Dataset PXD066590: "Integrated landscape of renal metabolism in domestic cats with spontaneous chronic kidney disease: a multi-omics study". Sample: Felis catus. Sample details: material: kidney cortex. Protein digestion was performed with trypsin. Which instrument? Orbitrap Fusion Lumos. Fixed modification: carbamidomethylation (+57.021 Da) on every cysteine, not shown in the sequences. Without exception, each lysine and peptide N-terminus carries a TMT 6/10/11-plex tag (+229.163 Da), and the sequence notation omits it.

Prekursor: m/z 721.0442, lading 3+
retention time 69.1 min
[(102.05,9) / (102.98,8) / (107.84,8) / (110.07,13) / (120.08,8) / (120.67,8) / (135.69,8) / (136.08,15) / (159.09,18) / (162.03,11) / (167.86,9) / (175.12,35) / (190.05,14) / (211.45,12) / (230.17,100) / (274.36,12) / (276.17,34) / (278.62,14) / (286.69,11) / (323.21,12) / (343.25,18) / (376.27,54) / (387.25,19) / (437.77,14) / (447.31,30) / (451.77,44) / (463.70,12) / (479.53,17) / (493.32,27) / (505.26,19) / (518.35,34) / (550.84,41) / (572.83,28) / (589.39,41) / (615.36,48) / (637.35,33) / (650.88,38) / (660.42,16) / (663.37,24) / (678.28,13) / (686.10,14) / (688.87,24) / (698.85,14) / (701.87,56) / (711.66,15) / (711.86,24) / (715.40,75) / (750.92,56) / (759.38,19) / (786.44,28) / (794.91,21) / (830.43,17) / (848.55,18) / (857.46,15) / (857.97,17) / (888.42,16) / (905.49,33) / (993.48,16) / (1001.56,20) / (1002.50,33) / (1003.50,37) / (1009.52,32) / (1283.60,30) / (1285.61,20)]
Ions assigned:
- 102.05: imm. E
- 159.09: imm. W
- 175.12: y1
- 230.17: intact tag
- 387.25: b3++
- 451.77: b4++
- 572.83: b6++
- 637.35: b7++
- 701.87: b8++
- 759.38: y6
- 794.91: b9++
- 830.43: b10++
- 888.42: y7
Possible sequences:
  KGEELEEEWAPTER - confident, 99%
PTMs: only the fixed ones | Molecular formula: C89[13C]8H151N21[15N]2O32 | Precursor mass error: +0.1 ppm | Share of listed intensity explained: 26% | Cleavages seen: 8 of 13 | Protein match: AE binding protein 1 (AEBP1, A0ABI7XDB0) | Measured neutral mass: 2160.111 Da